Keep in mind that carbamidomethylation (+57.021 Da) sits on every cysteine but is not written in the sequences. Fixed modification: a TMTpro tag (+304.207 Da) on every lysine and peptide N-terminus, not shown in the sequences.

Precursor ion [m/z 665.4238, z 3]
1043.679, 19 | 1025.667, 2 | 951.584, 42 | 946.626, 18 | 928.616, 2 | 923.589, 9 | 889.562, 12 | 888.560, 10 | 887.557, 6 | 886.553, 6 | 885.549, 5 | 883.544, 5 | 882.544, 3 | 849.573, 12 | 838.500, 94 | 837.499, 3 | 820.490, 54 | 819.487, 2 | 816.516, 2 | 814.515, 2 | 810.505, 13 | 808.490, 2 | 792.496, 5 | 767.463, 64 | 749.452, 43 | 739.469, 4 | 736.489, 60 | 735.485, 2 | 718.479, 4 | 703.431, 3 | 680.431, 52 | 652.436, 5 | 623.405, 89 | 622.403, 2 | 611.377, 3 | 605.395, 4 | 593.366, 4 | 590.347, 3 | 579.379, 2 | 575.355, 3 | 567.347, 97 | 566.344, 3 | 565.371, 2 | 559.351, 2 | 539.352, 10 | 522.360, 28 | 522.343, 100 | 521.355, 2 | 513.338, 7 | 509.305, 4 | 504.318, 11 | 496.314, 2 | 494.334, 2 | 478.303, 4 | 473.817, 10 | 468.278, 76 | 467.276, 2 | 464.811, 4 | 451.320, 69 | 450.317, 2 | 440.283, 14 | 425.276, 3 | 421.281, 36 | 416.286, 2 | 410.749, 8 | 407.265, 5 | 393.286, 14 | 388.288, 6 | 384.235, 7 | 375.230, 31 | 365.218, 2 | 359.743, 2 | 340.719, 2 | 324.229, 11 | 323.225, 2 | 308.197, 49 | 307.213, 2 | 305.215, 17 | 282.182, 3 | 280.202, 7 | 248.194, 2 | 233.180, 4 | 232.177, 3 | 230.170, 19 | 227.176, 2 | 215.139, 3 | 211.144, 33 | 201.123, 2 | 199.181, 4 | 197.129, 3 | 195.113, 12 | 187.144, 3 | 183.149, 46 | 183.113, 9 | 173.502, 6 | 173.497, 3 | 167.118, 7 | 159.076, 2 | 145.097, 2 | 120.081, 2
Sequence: YVISAIPPILTAK
Match probability: 0.99
Could also be: none found
Precursor mass error: +1.1 ppm
Matched intensity: 84%
Backbone bonds with an ion: 12 of 12
Protein match: Amine oxidase [flavin-containing] A (Maoa, P21396)
Position in protein: 268-280
Protein's organism: Rattus norvegicus
Peak identities: 522.343 is y7++, 567.347 is b2, 838.500 is b5, 623.405 is y3, 468.278 is b1, 451.320 is y1, 767.463 is b4, 736.489 is y4, 820.490 is b5-H2O, 680.431 is b3, 308.197 is internal IPP, 183.149 is internal IP-CO, 749.452 is b4-H2O, 951.584 is b6, 421.281 is internal IPPI, 211.144 is internal IP, 522.360 is y2, 1043.679 is y7, 946.626 is y6, 305.215 is cleaved tag, 440.283 is a1, 810.505 is a5, 195.113 is internal PP, 849.573 is y5, 324.229 is internal PIL, 473.817 is y6++, 539.352 is a2, 183.113 is internal IS-H2O, 923.589 is a6, 167.118 is internal PP-CO, 513.338 is y7-H2O++, 652.436 is a3, 199.181 is internal IL-CO, 718.479 is y4-H2O, 464.811 is y6-H2O++, 593.366 is internal PPILTA, 739.469 is a4, 605.395 is y3-H2O, 425.276 is internal PILT, 187.144 is internal LT-CO, 215.139 is internal LT, 282.182 is internal AIP, 197.129 is internal LT-H2O, 359.743 is y4-H2O++, 928.616 is y6-H2O, 1025.667 is y7-H2O, 227.176 is internal IL, 159.076 is internal SA, 496.314 is internal PILTA, 201.123 is internal IS, 416.286 is y5-H2O++

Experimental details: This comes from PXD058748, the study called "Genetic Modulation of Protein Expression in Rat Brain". The origin of the sample is Rattus norvegicus. Digestion: trypsin. Acquisition: HCD on Orbitrap Fusion.